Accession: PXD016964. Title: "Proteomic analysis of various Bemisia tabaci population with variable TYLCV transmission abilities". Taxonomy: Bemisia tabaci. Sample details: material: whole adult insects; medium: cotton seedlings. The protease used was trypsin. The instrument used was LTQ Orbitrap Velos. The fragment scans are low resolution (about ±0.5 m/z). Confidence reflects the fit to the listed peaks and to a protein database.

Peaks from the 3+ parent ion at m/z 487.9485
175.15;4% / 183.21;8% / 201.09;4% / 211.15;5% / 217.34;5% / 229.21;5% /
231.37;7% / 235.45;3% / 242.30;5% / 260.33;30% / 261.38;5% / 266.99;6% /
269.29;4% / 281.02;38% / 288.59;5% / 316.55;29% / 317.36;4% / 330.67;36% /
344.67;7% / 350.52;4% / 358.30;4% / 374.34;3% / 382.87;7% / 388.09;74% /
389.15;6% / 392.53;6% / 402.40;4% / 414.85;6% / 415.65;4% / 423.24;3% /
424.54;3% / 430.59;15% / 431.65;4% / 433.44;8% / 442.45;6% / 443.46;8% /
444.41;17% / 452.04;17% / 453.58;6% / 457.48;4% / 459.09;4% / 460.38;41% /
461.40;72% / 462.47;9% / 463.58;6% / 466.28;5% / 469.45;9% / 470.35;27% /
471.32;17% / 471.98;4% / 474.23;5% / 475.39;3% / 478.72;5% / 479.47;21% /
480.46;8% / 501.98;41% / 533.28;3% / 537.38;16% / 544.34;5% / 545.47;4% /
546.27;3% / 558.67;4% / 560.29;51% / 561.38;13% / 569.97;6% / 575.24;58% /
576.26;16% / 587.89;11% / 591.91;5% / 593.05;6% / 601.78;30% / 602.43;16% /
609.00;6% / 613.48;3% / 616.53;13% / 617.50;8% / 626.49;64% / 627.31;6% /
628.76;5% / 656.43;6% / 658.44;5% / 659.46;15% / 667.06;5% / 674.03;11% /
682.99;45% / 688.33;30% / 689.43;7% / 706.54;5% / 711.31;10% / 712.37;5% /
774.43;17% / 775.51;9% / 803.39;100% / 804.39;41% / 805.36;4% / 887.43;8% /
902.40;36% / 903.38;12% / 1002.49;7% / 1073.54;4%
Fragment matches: y4 = 460.38, y5 +D = 575.24, y6 +I = 688.33, y6²⁺ = 344.67, y7 +D = 803.39, y8 +V = 902.40, y8²⁺ = 452.04, y10²⁺ +HV = 569.97, y11²⁺ +L = 626.49, y12²⁺ +L = 682.99, b2 +PL = 211.15, b4 +LH = 461.40, b5 +V = 560.29, b5²⁺ = 281.02, b6 +V = 659.46, b6²⁺ = 330.67, b7 +D = 774.43, b7²⁺ = 388.09, b8 +I = 887.43, b8²⁺ = 444.41, b9 +D = 1002.49, b9²⁺ = 501.98, b10 +A = 1073.54, b10²⁺ = 537.38, b11²⁺ +E = 601.78, b12²⁺ +L = 658.44, y12-H2O²⁺ = 674.03, a2 = 183.21, b4 M+1 = 462.47, b5 M+1 = 561.38, y5 M+1 = 576.26, y6 M+1 = 689.43, b7 M+1 = 775.51, y7 M+1 = 804.39, y8 M+1 = 903.38
Sequences that fit:
* PLLHVVDIDAELK, probability 99%
PTMs: none; Molecular formula: C67H112N16O20; Calculated mass: 1460.8239 Da; Intensity explained: 67%; Bond coverage: 12 of 12; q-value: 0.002